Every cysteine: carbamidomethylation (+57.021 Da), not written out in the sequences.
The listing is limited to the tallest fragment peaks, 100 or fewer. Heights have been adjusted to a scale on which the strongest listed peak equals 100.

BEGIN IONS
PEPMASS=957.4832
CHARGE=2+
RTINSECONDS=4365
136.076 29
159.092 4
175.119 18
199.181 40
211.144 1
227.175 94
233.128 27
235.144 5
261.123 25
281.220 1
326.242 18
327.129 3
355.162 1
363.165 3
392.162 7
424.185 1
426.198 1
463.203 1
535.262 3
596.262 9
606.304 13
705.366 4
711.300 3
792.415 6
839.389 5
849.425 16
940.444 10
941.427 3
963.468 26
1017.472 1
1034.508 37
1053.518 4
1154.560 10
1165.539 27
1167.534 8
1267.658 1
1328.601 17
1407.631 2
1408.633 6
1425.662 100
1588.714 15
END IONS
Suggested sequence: LLVYPYMANGSVASCLR
Reliability: 0.50
Lower-ranked matches: LIVYPYMANGSVASCLR (confidence 0.50)
I/L variants: identical fragment masses.
Neutral mass: 1912.952 Da
Assignments for the leading candidate:
136.076 imm. Y
175.119 y1
199.181 a2
227.175 b2
233.128 internal YP-CO
261.123 internal YP
326.242 b3
392.162 internal PYM
424.185 internal YPY
463.203 internal PYMA
535.262 y4
606.304 y5
705.366 y6
792.415 y7
849.425 y8
963.468 y9
1017.472 y10-NH3
1034.508 y10
1165.539 y11
1328.601 y12
1407.631 y13-H2O
1408.633 y13-NH3
1425.662 y13
1588.714 y14

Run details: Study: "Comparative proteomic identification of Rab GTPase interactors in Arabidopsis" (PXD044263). The sample was sourced from Arabidopsis thaliana. Recorded for this sample: strain: Col-0; material: roots; treatment: naphthyl acetic acid; dose: 5 µM; time: 3 days after treatment (17 days growth); medium: 0.3x Murashige and Skoog, 1% sucrose, liquid; extract: anti-GFP co-immunoprecipitation of crosslinked microsomes. Digest: trypsin. Instrument | Q Exactive.